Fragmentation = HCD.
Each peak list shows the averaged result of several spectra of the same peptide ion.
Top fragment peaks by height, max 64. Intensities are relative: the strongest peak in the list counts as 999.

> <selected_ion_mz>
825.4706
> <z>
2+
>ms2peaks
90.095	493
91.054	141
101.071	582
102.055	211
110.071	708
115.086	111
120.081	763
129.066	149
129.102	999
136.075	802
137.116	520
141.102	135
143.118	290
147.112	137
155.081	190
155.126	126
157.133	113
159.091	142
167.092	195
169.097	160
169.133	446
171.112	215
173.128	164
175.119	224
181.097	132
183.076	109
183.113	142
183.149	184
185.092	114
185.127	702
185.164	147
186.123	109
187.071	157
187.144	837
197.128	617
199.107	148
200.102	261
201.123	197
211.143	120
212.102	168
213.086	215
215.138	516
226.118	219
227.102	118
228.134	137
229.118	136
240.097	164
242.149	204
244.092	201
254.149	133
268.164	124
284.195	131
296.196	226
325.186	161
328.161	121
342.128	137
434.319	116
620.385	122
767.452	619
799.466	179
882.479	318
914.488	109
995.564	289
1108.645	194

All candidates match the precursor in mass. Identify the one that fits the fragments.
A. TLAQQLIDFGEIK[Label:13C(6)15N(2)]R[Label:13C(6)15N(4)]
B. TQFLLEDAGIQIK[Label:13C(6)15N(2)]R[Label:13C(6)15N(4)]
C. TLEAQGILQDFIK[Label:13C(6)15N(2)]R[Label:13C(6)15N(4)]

Option A. Match counts for b and y ions: 8 for A, 2 for B and 3 for C.

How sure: 99%
Matched peaks: 185.13 y1, 434.32 y3, 620.39 y5, 767.45 y6, 882.48 y7, 995.56 y8, 1108.65 y9, 215.14 b2, 197.13 b2-H2O, 268.16 b3-H2O, 187.14 a2, 328.16 internal AQQ, 101.07 immonium Q, 102.06 immonium E, 120.08 immonium F